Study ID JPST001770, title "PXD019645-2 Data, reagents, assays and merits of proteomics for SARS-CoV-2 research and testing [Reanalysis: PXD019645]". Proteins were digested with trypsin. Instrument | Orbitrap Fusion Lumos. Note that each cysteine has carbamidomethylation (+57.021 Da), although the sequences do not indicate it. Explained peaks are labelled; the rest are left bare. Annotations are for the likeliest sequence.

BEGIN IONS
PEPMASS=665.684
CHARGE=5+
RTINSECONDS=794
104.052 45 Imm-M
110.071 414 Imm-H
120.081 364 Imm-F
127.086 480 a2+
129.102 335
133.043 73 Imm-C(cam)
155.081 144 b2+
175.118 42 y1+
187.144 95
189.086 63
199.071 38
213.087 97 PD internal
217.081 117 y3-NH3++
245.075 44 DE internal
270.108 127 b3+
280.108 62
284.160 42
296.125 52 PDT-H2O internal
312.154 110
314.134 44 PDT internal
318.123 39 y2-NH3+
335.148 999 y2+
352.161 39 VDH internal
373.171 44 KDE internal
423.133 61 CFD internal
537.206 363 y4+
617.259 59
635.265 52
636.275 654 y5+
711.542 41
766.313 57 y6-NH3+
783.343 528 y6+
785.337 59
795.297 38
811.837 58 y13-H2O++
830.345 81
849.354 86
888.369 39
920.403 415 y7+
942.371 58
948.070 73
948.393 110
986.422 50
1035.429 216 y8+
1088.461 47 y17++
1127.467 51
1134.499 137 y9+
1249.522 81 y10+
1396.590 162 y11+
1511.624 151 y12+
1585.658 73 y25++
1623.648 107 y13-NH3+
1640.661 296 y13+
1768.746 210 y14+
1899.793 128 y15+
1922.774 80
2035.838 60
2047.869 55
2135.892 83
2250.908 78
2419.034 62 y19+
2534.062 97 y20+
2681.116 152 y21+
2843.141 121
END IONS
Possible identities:
1. GPDTLCFDKDEFMKEDFDVDHFVSDCR, very high, 99%
PTMs: only the fixed ones
Formula: C143H206N36O50S3
Bond coverage: 20 of 26
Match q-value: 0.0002